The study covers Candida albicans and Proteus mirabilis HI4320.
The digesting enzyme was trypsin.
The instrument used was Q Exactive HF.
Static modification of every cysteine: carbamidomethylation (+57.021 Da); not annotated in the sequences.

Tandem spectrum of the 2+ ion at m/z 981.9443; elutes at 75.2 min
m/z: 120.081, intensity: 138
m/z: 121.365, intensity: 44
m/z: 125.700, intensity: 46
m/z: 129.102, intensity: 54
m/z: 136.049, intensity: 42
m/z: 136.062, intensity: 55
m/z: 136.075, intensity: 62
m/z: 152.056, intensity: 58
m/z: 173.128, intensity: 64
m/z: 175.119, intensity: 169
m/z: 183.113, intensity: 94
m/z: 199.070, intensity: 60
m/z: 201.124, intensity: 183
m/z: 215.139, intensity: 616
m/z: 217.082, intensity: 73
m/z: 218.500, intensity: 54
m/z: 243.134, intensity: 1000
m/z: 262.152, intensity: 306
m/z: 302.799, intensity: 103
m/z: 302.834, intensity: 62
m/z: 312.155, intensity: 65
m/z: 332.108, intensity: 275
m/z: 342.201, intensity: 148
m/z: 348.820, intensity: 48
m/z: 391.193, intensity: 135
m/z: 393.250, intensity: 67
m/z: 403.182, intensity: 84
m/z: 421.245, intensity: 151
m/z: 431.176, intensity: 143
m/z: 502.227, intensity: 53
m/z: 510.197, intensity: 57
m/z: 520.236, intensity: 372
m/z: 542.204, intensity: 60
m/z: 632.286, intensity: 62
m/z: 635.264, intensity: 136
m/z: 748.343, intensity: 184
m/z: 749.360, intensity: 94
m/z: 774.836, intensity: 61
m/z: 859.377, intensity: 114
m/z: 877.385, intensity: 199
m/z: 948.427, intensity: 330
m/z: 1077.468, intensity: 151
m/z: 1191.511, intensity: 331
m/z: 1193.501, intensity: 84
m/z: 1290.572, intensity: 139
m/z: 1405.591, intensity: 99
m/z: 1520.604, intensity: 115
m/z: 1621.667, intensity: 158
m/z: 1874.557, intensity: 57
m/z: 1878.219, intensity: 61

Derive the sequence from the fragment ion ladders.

Precursor (2+) at m/z 981.9443: neutral mass 1961.874 Da.

Stepping through the y ions from the C-terminus, beginning from water plus a proton (19.018):
y1 175.119: +156.101 = R
y2 262.152: +87.033 = S
y3 391.193: +129.041 = E
y4 520.236: +129.043 = E
y5 635.264: +115.028 = D
y6 748.343: +113.079 = L/I
y7 877.385: +129.042 = E
y8 948.427: +71.042 = A
y9 1077.468: +129.041 = E
y10 1191.511: +114.043 = N
y11 1290.572: +99.061 = V
y12 1405.591: +115.019 = D
y14 1621.667: +216.076 = a gap consistent with D + T, or E + S
From: last y ion; to: whole peptide (MH+); difference: 341.21 = unidentified residues

b ions: N-terminus first, starting mass one proton (1.007):
b2 243.134: +242.127 = a gap consistent with E + L/I, or K + N
b3 342.201: +99.067 = V

These singly charged ions give only part of the sequence: [242.127]V[216.076]DVNEAELDEESR. Leu and Ile weigh the same, so both are written L.

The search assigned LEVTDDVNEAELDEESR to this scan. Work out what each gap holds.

The gap of 242.127 is LE, calculated 242.127.
The gap of 216.076 is TD, calculated 216.075.
The peptide's calculated mass is 1961.870 Da.

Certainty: very strong, 99%
Annotation: 175.12 [y1], 262.15 [y2], 391.19 [y3], 520.24 [y4], 635.26 [y5], 748.34 [y6], 877.39 [y7], 948.43 [y8], 1077.47 [y9], 1191.51 [y10], 1290.57 [y11], 1405.59 [y12], 1621.67 [y14], 243.13 [b2], 342.20 [b3], 502.23 [y4-H2O], 859.38 [y7-H2O], 215.14 [a2], 173.13 [internal VT-CO], 183.11 [internal VT-H2O], 199.07 [internal TD-H2O], 201.12 [internal VT], 217.08 [internal TD], 332.11 [internal TDD], 431.18 [internal VTDD]